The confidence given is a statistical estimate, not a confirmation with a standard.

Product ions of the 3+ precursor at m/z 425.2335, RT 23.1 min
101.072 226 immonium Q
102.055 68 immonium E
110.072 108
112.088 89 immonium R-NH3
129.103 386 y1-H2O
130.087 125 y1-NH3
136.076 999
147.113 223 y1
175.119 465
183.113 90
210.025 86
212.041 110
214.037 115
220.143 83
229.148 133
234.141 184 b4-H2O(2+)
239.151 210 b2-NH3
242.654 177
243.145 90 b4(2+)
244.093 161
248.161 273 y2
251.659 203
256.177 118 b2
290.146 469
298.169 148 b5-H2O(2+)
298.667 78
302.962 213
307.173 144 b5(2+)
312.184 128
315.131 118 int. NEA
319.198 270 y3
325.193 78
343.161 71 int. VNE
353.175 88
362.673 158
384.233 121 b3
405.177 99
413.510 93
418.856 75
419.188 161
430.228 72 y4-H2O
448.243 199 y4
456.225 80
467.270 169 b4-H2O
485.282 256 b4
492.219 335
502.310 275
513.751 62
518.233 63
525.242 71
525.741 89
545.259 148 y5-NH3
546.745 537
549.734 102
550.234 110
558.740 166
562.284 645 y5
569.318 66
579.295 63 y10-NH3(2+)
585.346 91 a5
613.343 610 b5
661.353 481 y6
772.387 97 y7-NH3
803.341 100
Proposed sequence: VRQTQVNEATK
How sure: 99%
Runners-up: none
Modifications: none
Precursor error: +0.0 ppm
Backbone bonds with an ion: 9 of 10
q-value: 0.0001
From protein: U4/U6 small nuclear ribonucleoprotein Prp31 (PRPF31, Q8WWY3)
Protein positions: 407-417
Species: Homo sapiens
Observed mass: 1272.679 Da
Residues the ladder does not order: V1-R2

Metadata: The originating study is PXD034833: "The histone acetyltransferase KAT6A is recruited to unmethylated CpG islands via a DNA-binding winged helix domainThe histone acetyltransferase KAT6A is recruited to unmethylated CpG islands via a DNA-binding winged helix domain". Sample source (organism): Homo sapiens. Affinity purification–mass spectrometry to identify interaction partners of the histone acetyltransferase KAT6A. FLAG-HA-tagged wild-type KAT6A, a winged helix WH1 KQ-AA DNA-binding mutant and a FLAG-HA-GFP control were stably expressed in HEK293 cells and immunoprecipitated, in biological triplicates. Conditions of this sample: strain: HEK293; material: cells; extract: FLAG immunoprecipitation. Protein digestion was performed with trypsin. Fragment spectra were generated by HCD and measured on Q Exactive HF.